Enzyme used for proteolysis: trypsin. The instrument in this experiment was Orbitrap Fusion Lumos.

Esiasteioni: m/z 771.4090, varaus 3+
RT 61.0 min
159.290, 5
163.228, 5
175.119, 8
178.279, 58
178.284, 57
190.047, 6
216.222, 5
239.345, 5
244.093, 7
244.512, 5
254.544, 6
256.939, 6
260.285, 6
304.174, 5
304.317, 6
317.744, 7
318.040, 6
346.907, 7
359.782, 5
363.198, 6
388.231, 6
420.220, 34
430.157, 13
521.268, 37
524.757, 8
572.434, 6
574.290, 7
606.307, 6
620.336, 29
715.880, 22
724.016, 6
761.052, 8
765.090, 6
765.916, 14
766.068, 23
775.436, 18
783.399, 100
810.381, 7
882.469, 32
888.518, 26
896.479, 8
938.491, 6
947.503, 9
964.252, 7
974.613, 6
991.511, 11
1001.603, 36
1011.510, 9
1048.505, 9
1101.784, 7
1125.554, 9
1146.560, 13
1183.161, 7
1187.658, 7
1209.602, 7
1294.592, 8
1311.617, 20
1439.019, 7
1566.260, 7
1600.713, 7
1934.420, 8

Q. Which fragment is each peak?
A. y1+ (175.119), y3+ (363.198), y4+ (420.220), y5+ (521.268), y6+ (620.336), y7+ (783.399), y8+ (882.469), y9+ (1011.510), y10+ (1125.554), y12+ (1311.617), b7+ (775.436), b8+ (888.518), b9+ (1001.603), b11+ (1187.658), b13++ (715.880), b16++ (896.479), y12-NH3+ (1294.592), b17-NH3++ (938.491), internal-EN (244.093), internal-GENE (430.157)

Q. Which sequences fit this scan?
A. KIVSEAFLIGENEVYVTGTSR - 99%

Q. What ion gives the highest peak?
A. The signal at m/z 783.399 corresponds to y7+, namely the last 7 residues (YVTGTSR), charge 1+.